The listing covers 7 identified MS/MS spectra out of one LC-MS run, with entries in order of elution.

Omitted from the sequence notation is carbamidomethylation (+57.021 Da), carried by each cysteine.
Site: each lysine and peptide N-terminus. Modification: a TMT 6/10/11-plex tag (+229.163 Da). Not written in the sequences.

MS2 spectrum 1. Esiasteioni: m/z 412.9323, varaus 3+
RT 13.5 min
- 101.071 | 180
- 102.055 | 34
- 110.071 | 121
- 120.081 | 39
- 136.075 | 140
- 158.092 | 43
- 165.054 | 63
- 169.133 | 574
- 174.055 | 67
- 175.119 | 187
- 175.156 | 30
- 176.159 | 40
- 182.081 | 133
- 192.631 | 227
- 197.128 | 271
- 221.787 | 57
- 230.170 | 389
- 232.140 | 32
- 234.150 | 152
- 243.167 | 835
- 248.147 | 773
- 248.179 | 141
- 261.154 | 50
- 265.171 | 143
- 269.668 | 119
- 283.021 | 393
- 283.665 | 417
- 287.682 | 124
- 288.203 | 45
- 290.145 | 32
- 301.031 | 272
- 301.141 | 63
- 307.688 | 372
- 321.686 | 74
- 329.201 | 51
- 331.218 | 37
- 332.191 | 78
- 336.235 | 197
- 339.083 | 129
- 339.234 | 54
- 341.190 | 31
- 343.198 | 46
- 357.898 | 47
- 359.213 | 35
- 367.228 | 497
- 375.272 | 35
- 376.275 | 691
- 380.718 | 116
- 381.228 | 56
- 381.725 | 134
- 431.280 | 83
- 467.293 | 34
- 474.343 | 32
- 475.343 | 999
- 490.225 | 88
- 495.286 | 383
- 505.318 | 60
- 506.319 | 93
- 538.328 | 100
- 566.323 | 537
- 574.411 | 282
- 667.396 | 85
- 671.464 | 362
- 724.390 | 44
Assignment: HQAPVVK [secure]
Modifications: only the fixed ones
Backbone bonds with an ion: 6 of 6
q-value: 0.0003
Peak annotations: Imm-Q (101.07), Imm-H (110.07), internal-PV-CO (169.13), internal-PV (197.13), intact tag (230.17), b2++ (248.15), b3++ (283.67), b4++ (332.19), y4++ (336.24), a1 (339.23), b1 (367.23), y1 (376.28), b5++ (381.73), a2 (467.29), y2 (475.34), b2 (495.29), a3 (538.33), b3 (566.32), y3 (574.41), y4 (671.46)

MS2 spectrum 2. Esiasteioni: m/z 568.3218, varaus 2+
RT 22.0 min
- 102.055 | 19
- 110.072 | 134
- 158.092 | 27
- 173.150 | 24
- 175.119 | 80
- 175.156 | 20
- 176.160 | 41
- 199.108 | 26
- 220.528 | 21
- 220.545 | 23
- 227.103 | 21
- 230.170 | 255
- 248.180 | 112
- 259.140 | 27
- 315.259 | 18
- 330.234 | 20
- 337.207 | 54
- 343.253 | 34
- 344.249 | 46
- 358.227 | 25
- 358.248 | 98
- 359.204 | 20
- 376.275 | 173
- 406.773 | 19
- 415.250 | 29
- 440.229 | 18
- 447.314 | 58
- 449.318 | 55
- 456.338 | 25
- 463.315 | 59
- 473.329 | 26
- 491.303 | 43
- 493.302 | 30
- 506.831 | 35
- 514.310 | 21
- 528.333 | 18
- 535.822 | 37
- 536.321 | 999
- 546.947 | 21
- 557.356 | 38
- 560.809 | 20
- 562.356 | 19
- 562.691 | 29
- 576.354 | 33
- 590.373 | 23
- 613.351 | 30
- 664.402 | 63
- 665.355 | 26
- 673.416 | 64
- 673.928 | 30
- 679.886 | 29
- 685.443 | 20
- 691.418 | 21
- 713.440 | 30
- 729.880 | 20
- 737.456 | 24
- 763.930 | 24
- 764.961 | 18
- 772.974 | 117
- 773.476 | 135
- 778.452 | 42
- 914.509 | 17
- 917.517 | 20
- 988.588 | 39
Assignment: LLQEM[Oxidation]TR [probable]
Modifications: oxidation on M5
Backbone bonds with an ion: 4 of 6
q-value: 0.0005
Peak annotations: Imm-E (102.06), y1-NH3 (158.09), y1 (175.12), intact tag (230.17), y2-NH3 (259.14), a1 (315.26), b1 (343.25), y3-CH4SO (359.20), b2 (456.34), parent-CH4SO++ (536.32), a4 (685.44), b4 (713.44)

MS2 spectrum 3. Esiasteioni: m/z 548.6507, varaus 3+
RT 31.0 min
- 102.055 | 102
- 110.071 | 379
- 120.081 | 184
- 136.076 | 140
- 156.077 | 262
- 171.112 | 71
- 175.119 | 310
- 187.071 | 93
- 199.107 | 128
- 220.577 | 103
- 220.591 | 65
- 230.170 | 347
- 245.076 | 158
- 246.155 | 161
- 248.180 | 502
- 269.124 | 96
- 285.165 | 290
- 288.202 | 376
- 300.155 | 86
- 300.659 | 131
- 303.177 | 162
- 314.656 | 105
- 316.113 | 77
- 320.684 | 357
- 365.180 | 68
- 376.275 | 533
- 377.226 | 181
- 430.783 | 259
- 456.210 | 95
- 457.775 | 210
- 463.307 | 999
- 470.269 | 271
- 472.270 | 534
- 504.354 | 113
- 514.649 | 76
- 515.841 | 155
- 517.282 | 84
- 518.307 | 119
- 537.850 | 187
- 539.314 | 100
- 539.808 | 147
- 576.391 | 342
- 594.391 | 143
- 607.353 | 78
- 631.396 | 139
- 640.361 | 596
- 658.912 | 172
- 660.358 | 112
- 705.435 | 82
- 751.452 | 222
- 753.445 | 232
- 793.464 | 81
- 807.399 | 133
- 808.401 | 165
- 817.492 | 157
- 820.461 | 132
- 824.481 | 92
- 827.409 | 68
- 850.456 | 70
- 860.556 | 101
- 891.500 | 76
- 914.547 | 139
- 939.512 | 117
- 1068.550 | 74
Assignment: QNPALADELSK [secure]
Modifications: only the fixed ones
Backbone bonds with an ion: 8 of 10
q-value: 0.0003
Peak annotations: Imm-E (102.06), intact tag (230.17), internal-LAD (300.16), internal-ADE (316.11), y1 (376.28), y2 (463.31), b2 (472.27), y3 (576.39), b4 (640.36), y4 (705.44), b5 (753.45), y5 (820.46), b6 (824.48), y6 (891.50), b7 (939.51), b8 (1068.55)

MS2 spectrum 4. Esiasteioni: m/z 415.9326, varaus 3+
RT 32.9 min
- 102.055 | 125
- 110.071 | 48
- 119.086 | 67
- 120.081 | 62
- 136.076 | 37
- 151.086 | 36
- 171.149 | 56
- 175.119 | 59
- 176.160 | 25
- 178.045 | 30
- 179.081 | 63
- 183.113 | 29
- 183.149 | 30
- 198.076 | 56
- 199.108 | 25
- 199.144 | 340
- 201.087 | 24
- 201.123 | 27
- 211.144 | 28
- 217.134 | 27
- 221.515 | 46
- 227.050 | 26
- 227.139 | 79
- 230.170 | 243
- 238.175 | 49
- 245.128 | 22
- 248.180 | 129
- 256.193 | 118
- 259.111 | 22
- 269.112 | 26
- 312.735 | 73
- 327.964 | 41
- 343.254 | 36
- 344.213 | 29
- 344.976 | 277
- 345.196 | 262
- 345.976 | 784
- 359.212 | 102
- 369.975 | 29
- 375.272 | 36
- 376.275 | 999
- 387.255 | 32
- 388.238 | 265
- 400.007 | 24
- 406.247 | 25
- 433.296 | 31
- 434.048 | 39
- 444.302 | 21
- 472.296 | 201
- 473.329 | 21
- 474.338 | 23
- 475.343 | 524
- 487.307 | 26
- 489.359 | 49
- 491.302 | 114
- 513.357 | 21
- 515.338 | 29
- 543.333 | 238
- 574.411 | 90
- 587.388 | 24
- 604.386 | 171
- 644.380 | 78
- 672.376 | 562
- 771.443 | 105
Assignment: ELAEVVK [secure]
Modifications: only the fixed ones
Backbone bonds with an ion: 6 of 6
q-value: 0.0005
Peak annotations: Imm-E (102.06), intact tag (230.17), y2++ (238.18), b1 (359.21), y1 (376.28), a2 (444.30), b2 (472.30), y2 (475.34), a3 (515.34), b3 (543.33), y3 (574.41), a4 (644.38), b4 (672.38), b5 (771.44)

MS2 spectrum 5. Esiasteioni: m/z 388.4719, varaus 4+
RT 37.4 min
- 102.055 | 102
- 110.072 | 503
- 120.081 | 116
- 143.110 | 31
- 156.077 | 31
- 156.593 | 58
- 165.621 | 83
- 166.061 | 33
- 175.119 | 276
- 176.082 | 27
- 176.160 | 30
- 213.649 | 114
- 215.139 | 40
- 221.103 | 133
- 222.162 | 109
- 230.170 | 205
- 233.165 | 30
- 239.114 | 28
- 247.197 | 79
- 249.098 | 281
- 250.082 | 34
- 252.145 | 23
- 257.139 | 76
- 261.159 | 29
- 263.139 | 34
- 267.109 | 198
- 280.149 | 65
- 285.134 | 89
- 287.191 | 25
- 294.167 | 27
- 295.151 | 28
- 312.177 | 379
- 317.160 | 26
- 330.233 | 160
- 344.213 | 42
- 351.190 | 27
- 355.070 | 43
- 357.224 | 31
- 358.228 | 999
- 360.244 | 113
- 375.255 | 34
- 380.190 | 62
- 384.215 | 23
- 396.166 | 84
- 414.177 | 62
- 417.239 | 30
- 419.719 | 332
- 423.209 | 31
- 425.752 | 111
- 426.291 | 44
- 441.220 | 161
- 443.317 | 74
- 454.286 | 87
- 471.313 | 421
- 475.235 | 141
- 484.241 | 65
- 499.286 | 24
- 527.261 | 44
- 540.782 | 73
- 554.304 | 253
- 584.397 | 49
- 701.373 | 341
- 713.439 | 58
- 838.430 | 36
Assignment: QILEHFLEHR [secure]
Modifications: only the fixed ones
Backbone bonds with an ion: 9 of 9
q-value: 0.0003
Peak annotations: Imm-E (102.06), Imm-H (110.07), Imm-F (120.08), y2++ (156.59), y1 (175.12), intact tag (230.17), internal-FL-CO (233.17), internal-EH-CO (239.11), internal-EH-H2O (249.10), internal-HF-CO (257.14), internal-FL (261.16), internal-EH (267.11), y6+++ (280.15), internal-HF (285.13), y2-H2O (294.17), y2-NH3 (295.15), y2 (312.18), a1 (330.23), y5++ (351.19), b1 (358.23), internal-LEH (380.19), parent-NH3++++ (384.22), internal-EHF-H2O (396.17), internal-EHF (414.18), b5-NH3++ (417.24), y6++ (419.72), y3-H2O (423.21), b5++ (425.75), y3 (441.22), a2 (443.32), b2-NH3 (454.29), b2 (471.31), y7-H2O++ (475.24), y7++ (484.24), b6++ (499.29), internal-LEHF (527.26), y8++ (540.78), y4 (554.30), b3 (584.40), y5 (701.37), b4 (713.44), y6 (838.43)

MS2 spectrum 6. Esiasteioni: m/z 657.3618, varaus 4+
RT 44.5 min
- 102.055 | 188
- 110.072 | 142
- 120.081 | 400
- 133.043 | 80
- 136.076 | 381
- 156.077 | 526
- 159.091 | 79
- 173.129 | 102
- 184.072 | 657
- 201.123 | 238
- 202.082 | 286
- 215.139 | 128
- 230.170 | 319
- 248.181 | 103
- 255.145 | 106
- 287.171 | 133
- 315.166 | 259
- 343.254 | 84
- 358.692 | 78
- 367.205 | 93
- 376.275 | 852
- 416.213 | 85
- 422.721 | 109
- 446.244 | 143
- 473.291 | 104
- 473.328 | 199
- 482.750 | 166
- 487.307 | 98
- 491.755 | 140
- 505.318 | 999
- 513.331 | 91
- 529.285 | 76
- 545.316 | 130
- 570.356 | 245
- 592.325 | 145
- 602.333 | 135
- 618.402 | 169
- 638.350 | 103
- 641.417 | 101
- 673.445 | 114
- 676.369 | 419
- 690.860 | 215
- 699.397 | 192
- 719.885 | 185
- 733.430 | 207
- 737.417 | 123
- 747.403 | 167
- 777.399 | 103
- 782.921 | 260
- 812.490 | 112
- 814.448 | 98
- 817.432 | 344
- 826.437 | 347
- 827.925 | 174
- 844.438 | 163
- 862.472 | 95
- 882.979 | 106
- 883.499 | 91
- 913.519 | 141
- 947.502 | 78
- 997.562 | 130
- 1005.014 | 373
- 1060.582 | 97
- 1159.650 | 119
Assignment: TDVPMQRPPELASLEDIEK [secure]
Modifications: only the fixed ones
Backbone bonds with an ion: 12 of 18
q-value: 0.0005
Peak annotations: Imm-E (102.06), intact tag (230.17), y1 (376.28), b2 (446.24), y2-H2O (487.31), y2 (505.32), b7++ (529.29), b3 (545.32), y3 (618.40), b10++ (690.86), y4 (733.43), b11++ (747.40), b12++ (782.92), b13-H2O++ (817.43), b13++ (826.44), y5 (862.47), b14++ (882.98), b15++ (947.50), b16++ (1005.01)

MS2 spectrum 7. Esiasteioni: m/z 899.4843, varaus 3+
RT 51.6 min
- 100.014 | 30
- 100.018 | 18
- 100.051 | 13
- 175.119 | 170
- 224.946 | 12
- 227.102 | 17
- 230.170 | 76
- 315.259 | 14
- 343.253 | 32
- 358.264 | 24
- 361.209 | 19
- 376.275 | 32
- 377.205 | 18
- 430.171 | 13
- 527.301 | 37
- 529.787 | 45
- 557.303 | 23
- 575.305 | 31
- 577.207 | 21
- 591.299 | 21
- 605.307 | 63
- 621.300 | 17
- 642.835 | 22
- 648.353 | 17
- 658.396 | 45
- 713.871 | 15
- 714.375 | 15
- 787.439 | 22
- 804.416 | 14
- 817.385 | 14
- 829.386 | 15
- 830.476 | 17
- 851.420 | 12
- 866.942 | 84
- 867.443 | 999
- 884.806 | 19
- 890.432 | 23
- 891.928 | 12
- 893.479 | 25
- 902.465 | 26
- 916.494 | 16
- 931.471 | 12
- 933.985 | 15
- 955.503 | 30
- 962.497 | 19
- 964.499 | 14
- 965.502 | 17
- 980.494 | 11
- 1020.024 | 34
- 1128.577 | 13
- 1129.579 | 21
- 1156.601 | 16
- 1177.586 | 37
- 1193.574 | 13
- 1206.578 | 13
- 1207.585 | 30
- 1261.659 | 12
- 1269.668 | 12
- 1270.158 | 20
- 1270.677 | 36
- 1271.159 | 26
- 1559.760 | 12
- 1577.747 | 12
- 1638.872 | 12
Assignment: ISLDEDRPEAAPTLEGLATALER [probable]
Modifications: only the fixed ones
Backbone bonds with an ion: 10 of 22
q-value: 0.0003
Peak annotations: y1 (175.12), intact tag (230.17), a1 (315.26), b1 (343.25), b7++ (529.79), b9++ (642.84), b4 (658.40), b11++ (713.87), b11++ iso1 (714.38), b5 (787.44), b13-NH3++ (804.42), y8 (830.48), parent-H2O+++ (893.48), b6 (902.47), b15++ (933.99), y18++ (955.50), b16++ (962.50), y19++ (1020.02), y22++ (1177.59), b22++ (1261.66), y16 (1638.87)
Further peaks fit a co-eluting peptide: M[Oxidation]VDFEIPDAMLDR, charge 2, m/z 898.94; its peaks: b3 (591.30), y5 (605.31), y7 (817.39), b6 (980.49), y10 (1206.58)

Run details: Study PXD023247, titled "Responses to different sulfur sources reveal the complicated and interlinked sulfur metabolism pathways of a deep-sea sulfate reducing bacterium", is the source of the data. Sample species: Oceanidesulfovibrio marinus. Sample details: run type: fraction series; strain: CS1; material: cells. The protein sample was treated with trypsin for digestion. Spectra were recorded on Q Exactive Plus using HCD fragmentation.